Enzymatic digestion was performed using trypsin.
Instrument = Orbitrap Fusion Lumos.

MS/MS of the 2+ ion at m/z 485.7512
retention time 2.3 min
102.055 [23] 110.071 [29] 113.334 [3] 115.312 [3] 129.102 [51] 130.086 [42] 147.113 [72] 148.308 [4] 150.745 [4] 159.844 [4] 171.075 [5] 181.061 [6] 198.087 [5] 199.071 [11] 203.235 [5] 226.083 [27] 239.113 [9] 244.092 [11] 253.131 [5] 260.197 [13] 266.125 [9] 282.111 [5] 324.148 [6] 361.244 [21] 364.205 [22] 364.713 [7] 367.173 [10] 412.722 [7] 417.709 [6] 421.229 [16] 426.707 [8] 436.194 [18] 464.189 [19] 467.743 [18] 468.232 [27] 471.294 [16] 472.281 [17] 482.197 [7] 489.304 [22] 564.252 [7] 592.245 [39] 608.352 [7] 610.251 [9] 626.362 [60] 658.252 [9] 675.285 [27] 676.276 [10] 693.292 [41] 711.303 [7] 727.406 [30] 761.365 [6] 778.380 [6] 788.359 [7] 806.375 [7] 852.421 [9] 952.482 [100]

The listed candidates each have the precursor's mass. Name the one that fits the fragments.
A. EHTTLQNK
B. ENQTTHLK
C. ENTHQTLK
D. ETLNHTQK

Candidate C: ENTHQTLK. Count of matched b and y ions: 2 for A, 7 for B, 12 for C and 2 for D.

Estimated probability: 0.99
Marked peaks: 102.06 a1; 110.07 immonium H; 129.10 y1-H2O; 130.09 y1-NH3; 147.11 y1; 226.08 b2-H2O; 239.11 internal TH; 244.09 b2; 260.20 y2; 266.13 internal HQ; 361.24 y3; 364.21 y6++; 367.17 internal THQ; 412.72 y7-NH3++; 421.23 y7++; 464.19 b4-H2O; 471.29 y4-H2O; 472.28 y4-NH3; 482.20 b4; 489.30 y4; 592.25 b5-H2O; 608.35 y5-H2O; 610.25 b5; 626.36 y5; 693.29 b6-H2O; 711.30 b6; 727.41 y6; 806.38 b7-H2O